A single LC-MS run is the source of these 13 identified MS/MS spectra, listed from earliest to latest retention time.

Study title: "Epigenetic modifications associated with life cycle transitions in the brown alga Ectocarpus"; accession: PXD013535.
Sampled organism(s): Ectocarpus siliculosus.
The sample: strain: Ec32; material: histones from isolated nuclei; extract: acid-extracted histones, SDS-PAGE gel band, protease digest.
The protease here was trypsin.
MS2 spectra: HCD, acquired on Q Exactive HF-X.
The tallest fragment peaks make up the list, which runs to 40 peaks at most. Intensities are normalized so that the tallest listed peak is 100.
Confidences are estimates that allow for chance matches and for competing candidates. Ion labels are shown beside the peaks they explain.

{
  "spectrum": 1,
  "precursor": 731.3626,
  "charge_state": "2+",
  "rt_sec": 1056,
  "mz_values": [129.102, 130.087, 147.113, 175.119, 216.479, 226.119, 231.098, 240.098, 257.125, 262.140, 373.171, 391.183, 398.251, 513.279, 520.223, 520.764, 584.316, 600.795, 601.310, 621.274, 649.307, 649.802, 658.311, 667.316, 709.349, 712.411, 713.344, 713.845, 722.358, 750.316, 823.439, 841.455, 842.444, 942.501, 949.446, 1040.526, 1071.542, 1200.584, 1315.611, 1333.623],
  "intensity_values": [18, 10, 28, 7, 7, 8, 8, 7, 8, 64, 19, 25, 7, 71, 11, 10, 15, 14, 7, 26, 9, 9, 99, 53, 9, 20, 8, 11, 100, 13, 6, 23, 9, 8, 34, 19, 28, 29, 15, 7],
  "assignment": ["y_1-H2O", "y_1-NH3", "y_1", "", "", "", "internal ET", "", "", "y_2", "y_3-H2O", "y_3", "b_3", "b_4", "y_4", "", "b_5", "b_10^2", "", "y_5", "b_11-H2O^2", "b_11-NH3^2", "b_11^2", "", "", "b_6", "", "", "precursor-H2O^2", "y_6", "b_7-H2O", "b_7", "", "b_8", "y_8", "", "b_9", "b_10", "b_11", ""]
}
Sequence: RLQDAKETEEDK (99%)
PTMs: none; Chemical formula: C59H100N18O25; Precursor mass error: -0.0 ppm; Share of listed intensity explained: 81%; Measured neutral mass: 1460.711 Da

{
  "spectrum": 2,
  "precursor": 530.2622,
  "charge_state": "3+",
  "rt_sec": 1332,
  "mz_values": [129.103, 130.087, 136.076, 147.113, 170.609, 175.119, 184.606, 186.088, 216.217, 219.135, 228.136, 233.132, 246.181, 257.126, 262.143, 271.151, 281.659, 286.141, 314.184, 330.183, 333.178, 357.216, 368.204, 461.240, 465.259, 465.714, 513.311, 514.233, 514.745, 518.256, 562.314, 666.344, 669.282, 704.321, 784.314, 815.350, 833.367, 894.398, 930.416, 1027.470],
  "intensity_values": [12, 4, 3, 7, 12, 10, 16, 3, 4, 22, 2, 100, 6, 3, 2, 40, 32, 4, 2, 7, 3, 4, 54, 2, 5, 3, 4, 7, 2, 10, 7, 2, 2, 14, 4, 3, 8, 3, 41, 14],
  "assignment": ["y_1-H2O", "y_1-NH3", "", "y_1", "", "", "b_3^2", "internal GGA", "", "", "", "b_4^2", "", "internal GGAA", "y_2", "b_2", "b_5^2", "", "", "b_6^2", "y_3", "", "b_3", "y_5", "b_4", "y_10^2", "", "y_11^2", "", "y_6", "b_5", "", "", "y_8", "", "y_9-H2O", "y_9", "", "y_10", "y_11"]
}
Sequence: RNPPPPPEGEGGAADK (99%)
PTMs: none; Chemical formula: C67H105N21O24; Precursor mass error: +0.4 ppm; Share of listed intensity explained: 82%; Measured neutral mass: 1587.765 Da

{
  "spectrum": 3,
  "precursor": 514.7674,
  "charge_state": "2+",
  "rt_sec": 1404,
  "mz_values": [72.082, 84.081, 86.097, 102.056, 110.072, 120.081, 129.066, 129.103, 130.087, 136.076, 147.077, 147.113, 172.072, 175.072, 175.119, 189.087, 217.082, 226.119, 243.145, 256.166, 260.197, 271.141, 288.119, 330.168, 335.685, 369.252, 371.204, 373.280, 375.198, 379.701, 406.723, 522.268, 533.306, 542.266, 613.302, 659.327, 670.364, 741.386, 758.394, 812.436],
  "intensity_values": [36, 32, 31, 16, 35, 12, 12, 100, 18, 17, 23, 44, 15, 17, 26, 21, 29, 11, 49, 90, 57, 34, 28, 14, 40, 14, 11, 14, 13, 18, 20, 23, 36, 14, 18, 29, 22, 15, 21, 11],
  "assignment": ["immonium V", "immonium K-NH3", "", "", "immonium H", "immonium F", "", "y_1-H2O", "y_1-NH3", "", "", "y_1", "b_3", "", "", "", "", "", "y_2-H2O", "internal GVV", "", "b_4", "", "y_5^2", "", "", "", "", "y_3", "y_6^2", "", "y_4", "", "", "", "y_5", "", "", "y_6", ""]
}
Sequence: GGGVVHFNNK (99%)
PTMs: none; Chemical formula: C45H69N15O13; Precursor mass error: +0.3 ppm; Share of listed intensity explained: 54%; Measured neutral mass: 1027.520 Da

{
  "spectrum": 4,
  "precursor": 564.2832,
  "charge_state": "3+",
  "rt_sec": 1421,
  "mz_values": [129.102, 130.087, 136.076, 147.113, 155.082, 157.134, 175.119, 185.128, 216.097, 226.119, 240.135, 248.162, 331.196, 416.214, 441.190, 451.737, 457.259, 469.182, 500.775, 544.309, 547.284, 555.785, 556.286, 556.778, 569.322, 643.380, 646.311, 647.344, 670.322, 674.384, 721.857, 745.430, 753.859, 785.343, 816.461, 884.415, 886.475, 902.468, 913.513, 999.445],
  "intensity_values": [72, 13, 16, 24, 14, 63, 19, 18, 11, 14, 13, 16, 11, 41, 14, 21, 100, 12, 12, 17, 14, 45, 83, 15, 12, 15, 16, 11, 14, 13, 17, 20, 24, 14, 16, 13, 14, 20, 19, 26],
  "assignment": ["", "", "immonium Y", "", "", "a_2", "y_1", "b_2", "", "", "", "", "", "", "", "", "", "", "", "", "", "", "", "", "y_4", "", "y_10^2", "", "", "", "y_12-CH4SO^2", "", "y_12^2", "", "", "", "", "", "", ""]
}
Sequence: AISQM(+15.99)NGYQIEHKR (90%)
PTMs: oxidation on M5; Chemical formula: C71H115N23O23S; Precursor mass error: +1.2 ppm; Share of listed intensity explained: 20%; Measured neutral mass: 1689.828 Da
Apparently also in the isolation window: QNGWVKPGDK, charge 2, m/z 564.79; its peaks: y_1 147.113, y_4 416.214, y_5 544.309, y_6 643.380, y_8 886.475

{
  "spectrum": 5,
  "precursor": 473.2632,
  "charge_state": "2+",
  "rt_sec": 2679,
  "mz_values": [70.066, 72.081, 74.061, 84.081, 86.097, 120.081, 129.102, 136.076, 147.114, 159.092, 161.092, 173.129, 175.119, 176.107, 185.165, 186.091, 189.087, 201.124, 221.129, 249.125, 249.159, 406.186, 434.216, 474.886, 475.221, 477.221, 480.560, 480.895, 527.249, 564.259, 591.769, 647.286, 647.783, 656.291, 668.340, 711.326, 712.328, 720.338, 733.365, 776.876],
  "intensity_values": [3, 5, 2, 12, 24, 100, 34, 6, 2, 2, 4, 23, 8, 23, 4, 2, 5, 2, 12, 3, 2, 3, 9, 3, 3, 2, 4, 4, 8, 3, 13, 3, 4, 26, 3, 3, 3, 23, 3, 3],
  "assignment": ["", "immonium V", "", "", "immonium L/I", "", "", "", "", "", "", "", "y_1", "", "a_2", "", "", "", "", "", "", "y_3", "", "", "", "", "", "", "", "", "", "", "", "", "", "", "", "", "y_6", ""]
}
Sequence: IVDIVAC(+57.02)R (90%)
PTMs: carbamidomethylation on C7; Chemical formula: C40H72N12O12S; Precursor mass error: +0.5 ppm; Share of listed intensity explained: 12%; Measured neutral mass: 944.512 Da

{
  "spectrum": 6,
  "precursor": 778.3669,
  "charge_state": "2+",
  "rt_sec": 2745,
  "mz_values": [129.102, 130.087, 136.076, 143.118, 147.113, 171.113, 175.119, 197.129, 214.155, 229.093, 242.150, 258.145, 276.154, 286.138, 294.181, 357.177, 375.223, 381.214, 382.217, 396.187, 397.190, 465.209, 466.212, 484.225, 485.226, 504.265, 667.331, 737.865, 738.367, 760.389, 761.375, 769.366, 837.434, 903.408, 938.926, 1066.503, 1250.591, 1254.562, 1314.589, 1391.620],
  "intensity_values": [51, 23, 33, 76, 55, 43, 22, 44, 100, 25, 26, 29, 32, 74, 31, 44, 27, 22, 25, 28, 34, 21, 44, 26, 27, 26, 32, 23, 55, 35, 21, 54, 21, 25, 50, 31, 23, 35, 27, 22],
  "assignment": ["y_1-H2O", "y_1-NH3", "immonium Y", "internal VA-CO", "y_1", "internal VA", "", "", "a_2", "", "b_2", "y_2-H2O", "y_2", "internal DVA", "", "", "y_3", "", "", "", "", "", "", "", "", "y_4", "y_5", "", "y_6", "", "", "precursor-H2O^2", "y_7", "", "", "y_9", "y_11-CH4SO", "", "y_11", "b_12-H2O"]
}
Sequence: QITM(+15.99)NDVAYEVEK (99%)
PTMs: oxidation on M4; Chemical formula: C66H106N16O25S; Precursor mass error: -2.8 ppm; Share of listed intensity explained: 60%; Measured neutral mass: 1554.719 Da

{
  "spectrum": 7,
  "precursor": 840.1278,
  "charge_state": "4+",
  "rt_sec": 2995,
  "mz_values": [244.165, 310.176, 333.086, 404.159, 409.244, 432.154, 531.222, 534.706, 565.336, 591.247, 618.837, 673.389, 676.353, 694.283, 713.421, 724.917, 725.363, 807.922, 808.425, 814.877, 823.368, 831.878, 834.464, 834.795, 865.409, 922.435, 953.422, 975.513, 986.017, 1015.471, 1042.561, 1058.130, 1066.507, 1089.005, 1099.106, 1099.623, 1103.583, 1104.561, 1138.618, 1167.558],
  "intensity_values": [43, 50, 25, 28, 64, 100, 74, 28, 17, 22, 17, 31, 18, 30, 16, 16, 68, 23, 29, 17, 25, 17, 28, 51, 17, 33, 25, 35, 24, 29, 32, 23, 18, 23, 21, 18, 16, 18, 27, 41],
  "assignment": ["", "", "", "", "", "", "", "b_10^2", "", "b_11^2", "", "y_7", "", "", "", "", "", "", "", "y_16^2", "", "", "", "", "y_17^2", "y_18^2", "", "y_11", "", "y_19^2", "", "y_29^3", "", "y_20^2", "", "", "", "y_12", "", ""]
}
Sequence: NAGGGHYNHC(+57.02)LFWNTLC(+57.02)NHESSGAPSGTLAK (90%)
PTMs: carbamidomethylation on C10 and carbamidomethylation on C17; Chemical formula: C143H209N45O46S2; Precursor mass error: -0.6 ppm; Share of listed intensity explained: 22%; Measured neutral mass: 3356.482 Da

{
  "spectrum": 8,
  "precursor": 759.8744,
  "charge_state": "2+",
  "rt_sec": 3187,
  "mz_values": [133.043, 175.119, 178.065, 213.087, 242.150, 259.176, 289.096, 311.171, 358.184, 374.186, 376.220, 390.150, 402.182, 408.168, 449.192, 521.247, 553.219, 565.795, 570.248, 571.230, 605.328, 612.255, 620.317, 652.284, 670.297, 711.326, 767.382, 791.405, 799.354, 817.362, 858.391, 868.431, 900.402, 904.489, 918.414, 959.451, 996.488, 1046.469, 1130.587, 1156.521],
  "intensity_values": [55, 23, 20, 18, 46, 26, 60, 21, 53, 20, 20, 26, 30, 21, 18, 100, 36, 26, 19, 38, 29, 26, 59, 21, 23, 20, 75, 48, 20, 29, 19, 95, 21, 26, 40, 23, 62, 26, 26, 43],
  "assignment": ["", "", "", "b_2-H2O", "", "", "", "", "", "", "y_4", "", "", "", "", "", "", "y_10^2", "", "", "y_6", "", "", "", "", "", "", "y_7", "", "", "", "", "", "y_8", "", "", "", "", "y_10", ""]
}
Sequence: ETTGPELWTQTAGK (90%)
PTMs: none; Chemical formula: C66H103N17O24; Precursor mass error: -1.3 ppm; Share of listed intensity explained: 14%; Measured neutral mass: 1517.734 Da

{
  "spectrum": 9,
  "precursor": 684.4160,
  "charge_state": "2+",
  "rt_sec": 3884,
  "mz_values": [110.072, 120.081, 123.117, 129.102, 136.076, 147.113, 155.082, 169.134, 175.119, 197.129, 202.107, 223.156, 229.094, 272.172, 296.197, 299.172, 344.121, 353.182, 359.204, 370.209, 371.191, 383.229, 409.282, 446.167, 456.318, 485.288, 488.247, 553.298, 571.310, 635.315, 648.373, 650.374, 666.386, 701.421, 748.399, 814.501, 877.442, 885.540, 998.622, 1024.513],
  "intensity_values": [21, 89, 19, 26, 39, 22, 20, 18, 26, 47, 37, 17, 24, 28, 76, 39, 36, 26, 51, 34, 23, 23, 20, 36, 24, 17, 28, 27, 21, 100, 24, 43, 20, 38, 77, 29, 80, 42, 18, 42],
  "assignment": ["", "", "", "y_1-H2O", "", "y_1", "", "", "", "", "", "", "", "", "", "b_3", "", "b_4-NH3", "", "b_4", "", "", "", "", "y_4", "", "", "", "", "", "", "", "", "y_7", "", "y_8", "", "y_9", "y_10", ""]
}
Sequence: LANALALGTSPIVK (99%)
PTMs: none; Chemical formula: C62H110N16O18; Precursor mass error: -0.7 ppm; Share of listed intensity explained: 21%; Measured neutral mass: 1366.817 Da
Apparently also in the isolation window: GGNDFEIFESPR, charge 2, m/z 684.32; its peaks: y_1 175.119, b_3 229.094, y_2 272.172, b_4 344.121, y_3 359.204, y_4 488.247, y_5 635.315, y_6 748.399, y_7 877.442, y_8 1024.513

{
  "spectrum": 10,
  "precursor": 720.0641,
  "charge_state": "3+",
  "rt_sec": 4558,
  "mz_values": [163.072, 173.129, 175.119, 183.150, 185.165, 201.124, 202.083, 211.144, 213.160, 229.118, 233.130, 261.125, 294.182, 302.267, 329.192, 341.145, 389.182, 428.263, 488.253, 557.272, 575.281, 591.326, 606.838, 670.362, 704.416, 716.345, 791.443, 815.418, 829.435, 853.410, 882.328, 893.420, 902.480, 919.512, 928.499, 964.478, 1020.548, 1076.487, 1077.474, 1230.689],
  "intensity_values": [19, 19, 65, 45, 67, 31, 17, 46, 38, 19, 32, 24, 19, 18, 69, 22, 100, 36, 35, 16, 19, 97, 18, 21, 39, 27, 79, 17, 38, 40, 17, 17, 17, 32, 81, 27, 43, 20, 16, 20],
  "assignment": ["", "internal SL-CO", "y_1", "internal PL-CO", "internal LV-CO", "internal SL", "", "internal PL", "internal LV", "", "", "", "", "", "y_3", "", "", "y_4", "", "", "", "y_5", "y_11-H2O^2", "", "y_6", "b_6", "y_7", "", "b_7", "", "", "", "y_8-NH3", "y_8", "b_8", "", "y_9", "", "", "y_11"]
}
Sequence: TEDKEILVPLTQSLYVPGR (99%)
PTMs: none; Chemical formula: C97H160N24O31; Precursor mass error: +1.1 ppm; Share of listed intensity explained: 64%; Measured neutral mass: 2157.170 Da

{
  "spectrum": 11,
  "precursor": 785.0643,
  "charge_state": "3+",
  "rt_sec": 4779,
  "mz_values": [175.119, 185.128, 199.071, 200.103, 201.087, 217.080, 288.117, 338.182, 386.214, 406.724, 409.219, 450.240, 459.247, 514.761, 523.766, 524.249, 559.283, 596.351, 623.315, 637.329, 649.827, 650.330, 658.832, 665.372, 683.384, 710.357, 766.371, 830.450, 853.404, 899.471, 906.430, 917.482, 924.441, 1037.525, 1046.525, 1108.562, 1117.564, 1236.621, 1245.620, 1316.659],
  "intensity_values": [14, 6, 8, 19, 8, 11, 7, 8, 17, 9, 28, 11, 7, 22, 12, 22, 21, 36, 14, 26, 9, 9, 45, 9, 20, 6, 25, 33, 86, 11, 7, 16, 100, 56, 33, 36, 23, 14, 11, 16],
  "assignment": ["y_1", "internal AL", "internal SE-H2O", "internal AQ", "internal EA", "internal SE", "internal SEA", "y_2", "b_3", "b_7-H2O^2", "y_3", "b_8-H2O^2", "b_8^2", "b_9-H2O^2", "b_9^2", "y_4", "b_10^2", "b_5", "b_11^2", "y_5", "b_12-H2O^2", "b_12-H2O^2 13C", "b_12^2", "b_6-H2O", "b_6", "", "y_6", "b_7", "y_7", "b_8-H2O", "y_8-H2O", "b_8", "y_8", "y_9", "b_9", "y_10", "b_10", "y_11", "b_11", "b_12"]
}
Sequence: RQTPISFSEAQALASELDAYR (99%)
PTMs: none; Chemical formula: C102H161N29O35; Precursor mass error: +0.0 ppm; Share of listed intensity explained: 99%; Measured neutral mass: 2352.171 Da

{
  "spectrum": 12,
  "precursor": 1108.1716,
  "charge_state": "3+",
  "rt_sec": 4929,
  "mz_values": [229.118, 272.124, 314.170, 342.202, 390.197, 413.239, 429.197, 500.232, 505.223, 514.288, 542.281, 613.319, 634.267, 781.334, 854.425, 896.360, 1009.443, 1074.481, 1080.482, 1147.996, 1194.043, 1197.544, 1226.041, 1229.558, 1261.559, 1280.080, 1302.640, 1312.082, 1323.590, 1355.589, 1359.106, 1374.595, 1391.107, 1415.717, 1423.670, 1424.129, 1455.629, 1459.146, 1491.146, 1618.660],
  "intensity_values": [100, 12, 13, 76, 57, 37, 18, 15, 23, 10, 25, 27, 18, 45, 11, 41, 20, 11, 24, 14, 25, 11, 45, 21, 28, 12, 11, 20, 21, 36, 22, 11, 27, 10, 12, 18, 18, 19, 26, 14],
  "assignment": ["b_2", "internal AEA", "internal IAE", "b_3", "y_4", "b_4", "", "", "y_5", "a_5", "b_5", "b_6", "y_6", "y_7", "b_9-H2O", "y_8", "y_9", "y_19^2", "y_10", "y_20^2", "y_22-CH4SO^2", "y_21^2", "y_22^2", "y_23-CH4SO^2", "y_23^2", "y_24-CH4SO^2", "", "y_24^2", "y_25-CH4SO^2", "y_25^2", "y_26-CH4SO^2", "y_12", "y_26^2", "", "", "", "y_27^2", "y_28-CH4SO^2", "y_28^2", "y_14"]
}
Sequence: DLIAEASTAGVM(+15.99)TAQTKDEFM(+15.99)ALDFEDGEGK (99%)
PTMs: oxidation on M12 and oxidation on M21; Chemical formula: C140H220N34O55S2; Precursor mass error: +0.8 ppm; Share of listed intensity explained: 92%; Measured neutral mass: 3321.493 Da

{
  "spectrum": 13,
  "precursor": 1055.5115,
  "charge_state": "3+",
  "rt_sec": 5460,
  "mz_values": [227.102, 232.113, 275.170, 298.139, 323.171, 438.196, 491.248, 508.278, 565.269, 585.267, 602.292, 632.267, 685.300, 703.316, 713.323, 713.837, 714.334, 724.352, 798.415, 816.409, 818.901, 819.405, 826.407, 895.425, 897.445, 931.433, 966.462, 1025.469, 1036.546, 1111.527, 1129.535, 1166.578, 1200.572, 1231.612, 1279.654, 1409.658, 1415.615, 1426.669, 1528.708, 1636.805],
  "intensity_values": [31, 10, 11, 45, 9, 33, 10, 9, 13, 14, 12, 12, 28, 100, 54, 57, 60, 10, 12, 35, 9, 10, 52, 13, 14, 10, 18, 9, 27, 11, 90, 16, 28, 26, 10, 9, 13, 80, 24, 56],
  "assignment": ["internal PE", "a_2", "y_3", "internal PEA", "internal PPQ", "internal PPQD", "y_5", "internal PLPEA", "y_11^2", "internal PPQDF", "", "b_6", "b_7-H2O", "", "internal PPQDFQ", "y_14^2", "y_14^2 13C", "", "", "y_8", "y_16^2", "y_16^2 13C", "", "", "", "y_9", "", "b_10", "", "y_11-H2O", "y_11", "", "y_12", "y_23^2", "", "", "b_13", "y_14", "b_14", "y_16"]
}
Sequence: C(+57.02)VGTDVAPPQDFQLPLPEAPTDLPDTDGAK (90%)
PTMs: carbamidomethylation on C1; Chemical formula: C138H214N34O49S; Precursor mass error: +3.4 ppm; Share of listed intensity explained: 73%; Measured neutral mass: 3163.513 Da